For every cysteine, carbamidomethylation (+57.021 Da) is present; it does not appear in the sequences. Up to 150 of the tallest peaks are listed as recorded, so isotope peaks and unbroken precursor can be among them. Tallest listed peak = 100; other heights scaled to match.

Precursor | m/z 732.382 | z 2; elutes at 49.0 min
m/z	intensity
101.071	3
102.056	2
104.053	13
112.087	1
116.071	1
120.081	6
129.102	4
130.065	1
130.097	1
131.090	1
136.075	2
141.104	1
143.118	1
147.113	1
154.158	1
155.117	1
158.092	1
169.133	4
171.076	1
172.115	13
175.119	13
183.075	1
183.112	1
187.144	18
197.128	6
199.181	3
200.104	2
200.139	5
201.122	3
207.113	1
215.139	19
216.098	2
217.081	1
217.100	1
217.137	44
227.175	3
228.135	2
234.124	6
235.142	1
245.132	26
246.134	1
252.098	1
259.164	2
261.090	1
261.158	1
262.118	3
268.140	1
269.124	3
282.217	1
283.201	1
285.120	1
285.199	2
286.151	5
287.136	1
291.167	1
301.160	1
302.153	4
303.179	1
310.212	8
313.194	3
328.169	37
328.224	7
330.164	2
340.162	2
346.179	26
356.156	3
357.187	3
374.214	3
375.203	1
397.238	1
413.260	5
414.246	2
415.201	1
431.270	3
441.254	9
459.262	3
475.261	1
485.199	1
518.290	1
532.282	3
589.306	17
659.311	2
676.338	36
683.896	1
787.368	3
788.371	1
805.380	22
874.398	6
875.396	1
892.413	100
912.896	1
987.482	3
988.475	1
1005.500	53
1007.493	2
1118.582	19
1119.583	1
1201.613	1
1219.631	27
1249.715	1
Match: MLTLLSESGGTAQR, firm, 99%
Molecular formula: C60H106N18O22S
Theoretical neutral mass: 1462.7450 Da
Intensity explained: 85%
Bonds covered: 12 of 13
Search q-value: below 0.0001
Measured neutral mass: 1462.749 Da
Ion assignments:
mz,ion
101.071,imm. Q
102.056,imm. E
104.053,imm. M
112.087,imm. R-NH3
158.092,y1-NH3
175.119,y1
183.112,internal LS-H2O
187.144,internal LT-CO
197.128,internal LT-H2O
199.181,internal LL-CO
200.104,internal AQ
201.122,internal LS
215.139,internal LT
216.098,internal GGT
217.081,internal SE
217.100,internal GGT iso1
217.137,a2
227.175,internal LL
245.132,b2
246.134,b2 iso1
286.151,y2-NH3
287.136,internal GGTA
303.179,y2
310.212,internal LTL-H2O
328.169,b3-H2O
328.224,internal LTL
330.164,internal LSE
346.179,b3
357.187,y3-NH3
374.214,y3
431.270,a4
441.254,b4-H2O
459.262,b4
475.261,y4
532.282,y5
589.306,y6
659.311,y7-NH3
676.338,y7
787.368,y8-H2O
788.371,y8-H2O iso1
805.380,y8
874.398,y9-H2O
875.396,y9-H2O iso1
892.413,y9
987.482,y10-H2O
1005.500,y10
1118.582,y11
1119.583,y11 iso1
1201.613,y12-H2O
1219.631,y12

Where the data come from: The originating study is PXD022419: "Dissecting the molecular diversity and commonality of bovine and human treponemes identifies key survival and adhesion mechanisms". Recorded for this sample: material: cell pellet. Digestion protease: trypsin. The spectra were recorded on Q Exactive.